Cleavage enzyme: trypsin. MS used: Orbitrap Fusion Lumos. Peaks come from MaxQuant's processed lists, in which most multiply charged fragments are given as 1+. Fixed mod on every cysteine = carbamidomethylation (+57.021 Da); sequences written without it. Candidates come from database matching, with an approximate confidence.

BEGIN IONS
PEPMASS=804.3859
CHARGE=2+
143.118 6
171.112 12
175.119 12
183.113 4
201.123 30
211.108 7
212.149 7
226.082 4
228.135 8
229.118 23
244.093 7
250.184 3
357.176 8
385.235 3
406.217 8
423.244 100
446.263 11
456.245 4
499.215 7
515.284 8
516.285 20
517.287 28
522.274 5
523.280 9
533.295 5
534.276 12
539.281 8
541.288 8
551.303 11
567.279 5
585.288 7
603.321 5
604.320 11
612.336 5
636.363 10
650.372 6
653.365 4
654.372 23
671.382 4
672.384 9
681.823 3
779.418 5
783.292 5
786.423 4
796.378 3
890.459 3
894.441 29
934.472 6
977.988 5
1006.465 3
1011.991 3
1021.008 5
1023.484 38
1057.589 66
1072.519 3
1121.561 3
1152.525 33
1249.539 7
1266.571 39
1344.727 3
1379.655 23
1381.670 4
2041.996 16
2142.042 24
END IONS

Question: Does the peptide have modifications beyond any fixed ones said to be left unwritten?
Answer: Yes, a heavy SILAC label on K14.

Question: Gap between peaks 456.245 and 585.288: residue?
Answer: Here the gap is 129.043, a match for glutamate (E) with its residue mass of 129.043.

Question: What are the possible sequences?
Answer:
1) EVLNEEDEVQPNGK[+8.0142] (high)

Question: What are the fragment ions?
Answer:
mz,ion
212.149,y2
423.244,y4
551.303,y5
650.372,y6
779.418,y7
894.441,y8
1023.484,y9
1152.525,y10
1266.571,y11
1379.655,y12
229.118,b2
456.245,b4
585.288,b5
406.217,y4-NH3
534.276,y5-NH3
1006.465,y9-NH3
1249.539,y11-NH3
681.823,y12-NH3^2+
211.108,b2-H2O
567.279,b5-H2O
201.123,a2
226.082,int. NE-H2O
228.135,int. LN
244.093,int. NE
357.176,int. LNE

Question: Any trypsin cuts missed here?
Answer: Zero.